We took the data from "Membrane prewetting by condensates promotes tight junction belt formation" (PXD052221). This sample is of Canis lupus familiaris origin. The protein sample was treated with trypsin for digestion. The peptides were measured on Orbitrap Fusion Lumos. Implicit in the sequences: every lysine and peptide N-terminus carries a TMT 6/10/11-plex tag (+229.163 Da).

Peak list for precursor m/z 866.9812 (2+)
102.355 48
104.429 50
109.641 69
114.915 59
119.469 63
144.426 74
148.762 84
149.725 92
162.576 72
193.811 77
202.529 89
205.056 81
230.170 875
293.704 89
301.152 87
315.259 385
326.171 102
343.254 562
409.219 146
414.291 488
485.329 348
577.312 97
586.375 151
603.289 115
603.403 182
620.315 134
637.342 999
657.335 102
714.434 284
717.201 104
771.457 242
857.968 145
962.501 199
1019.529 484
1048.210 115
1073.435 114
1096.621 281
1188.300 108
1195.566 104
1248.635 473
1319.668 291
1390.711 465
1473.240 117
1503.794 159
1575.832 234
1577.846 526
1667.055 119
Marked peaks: 637.342 y7; 230.170 intact tag; 343.254 b1; 414.291 b2; 1019.529 y11; 1248.635 y13; 1390.711 y15; 315.259 a1; 485.329 b3; 1319.668 y14; 714.434 b5; 1096.621 b9; 771.457 b6; 962.501 y10; 586.375 b4; 409.219 y4-NH3; 857.968 precursor-H2O²⁺; 620.315 y7-NH3; 326.171 int(PVE); 301.152 int(ATQ)
Leading candidate: LAATQGPVEPGGPGPR
Confidence in the match: fairly high
Formula: C73[13C]4H126N21[15N]O23; Calculated monoisotopic mass: 1731.9471 Da; Precursor error: +0.4 ppm; Bond coverage: 7 of 15; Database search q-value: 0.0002; Order taken from the database: P7-E9, P10-R16